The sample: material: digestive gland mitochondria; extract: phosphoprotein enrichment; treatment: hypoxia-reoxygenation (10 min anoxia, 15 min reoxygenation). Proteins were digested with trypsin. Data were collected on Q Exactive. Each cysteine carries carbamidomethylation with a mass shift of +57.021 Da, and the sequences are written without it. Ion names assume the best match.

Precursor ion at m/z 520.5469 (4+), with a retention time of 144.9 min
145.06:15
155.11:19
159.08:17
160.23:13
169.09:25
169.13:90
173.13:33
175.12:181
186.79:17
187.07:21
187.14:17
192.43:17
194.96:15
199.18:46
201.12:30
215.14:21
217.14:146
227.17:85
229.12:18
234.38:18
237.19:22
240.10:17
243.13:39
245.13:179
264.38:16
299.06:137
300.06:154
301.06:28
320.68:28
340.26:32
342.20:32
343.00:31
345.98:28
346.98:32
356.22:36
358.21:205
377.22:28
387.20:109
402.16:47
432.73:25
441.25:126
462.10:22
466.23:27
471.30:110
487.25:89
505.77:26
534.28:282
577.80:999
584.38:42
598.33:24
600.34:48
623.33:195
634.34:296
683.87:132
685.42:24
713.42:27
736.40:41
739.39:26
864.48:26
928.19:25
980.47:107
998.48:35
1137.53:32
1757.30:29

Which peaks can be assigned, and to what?
175.12 y1 +R, 387.20 y3 +PD, 320.68 y5^2+ +PR, 377.22 y6^2+ +L, 441.25 y7^2+ +Q, 505.77 y8^2+ +E, 534.28 y9^2+ +G, 577.80 y10^2+ +S, 634.34 y11^2+ +I, 683.87 y12^2+ +V, 245.13 b2 +LM, 358.21 b3 +L, 471.30 b4 +L, 584.38 b5 +L, 713.42 b6 +E, 623.33 y5-NH3, 736.40 y6-NH3, 739.39 y13-H2O^2+, 217.14 a2, 145.06 int(SG), 159.08 int(GE-CO), 173.13 int(IS-CO), 187.07 int(GE), 199.18 int(LL-CO), 201.12 int(IS), 215.14 int(LE-CO), 227.17 int(LL), 229.12 int(EV), 243.13 int(LE), 340.26 int(LLL), 342.20 int(LEV), 356.22 int(LLE)

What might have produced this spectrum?
LMLLLEVISGEQLPRPDR (near certain, 99%)